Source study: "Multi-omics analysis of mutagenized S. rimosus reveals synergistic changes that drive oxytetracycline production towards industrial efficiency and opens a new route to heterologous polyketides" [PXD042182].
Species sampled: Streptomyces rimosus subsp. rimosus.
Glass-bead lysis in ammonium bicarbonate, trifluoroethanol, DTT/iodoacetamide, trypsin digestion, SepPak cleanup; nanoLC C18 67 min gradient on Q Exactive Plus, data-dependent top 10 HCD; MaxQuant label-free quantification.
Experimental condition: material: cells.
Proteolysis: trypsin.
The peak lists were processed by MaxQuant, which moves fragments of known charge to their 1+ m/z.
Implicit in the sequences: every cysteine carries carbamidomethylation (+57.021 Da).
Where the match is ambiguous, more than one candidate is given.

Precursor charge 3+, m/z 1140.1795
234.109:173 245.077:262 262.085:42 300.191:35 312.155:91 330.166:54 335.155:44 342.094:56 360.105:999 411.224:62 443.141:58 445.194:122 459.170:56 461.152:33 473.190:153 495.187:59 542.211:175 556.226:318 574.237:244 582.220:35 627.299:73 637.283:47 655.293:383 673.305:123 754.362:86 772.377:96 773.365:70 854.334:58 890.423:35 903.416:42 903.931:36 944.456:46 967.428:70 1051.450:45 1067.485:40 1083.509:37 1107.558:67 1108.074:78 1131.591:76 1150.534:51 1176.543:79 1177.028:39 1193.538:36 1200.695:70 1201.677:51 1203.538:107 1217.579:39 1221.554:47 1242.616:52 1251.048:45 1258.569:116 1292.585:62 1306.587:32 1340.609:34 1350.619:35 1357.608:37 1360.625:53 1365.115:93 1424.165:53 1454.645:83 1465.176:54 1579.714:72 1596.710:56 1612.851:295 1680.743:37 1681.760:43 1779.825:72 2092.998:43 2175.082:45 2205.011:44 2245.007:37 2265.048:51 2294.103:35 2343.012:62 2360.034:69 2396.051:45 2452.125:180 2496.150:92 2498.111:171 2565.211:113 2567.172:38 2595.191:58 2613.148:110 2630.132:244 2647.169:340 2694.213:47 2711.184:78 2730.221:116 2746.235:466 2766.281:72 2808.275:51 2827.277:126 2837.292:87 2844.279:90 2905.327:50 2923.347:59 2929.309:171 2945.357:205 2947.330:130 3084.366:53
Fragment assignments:
y2 234.109
b2 245.077
int. CT 262.085
int. TVV 300.191
int. DIT-H2O 312.155
int. DIT 330.166
y3 335.155
b3-H2O 342.094
b3 360.105
a4 445.194
b4 473.190
y4 495.187
b5-H2O 556.226
b5 574.237
y5 582.220
b6-H2O 655.293
b6 673.305
b7-H2O 754.362
b7 772.377
y8 854.334
b8 903.416
b21++ 1177.028
y11 1203.538
y22-NH3++ 1221.554
y23++ 1258.569
y12 1340.609
y25-NH3++ 1365.115
y13 1454.645
y27-NH3++ 1465.176
y15 1596.710
y21-NH3 2343.012
y21 2360.034
b22 2452.125
y23-H2O 2498.111
b23 2565.211
y24-NH3 2630.132
y24 2647.169
y25 2746.235
b25 2766.281
y26-H2O 2827.277
y27-NH3 2929.309
b28 3084.366
Sequences that fit: {"DEDITVVMGVNQDKYDAANHHVISNASCTTN": "99%"}
Mods: only the fixed ones; Error: -1.0 ppm; Explained intensity: 62%; Bond coverage: 20 of 30; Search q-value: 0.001; Organism: Streptomyces rimosus; Observed mass: 3417.517 Da; Cleavage: one end was not made by the enzyme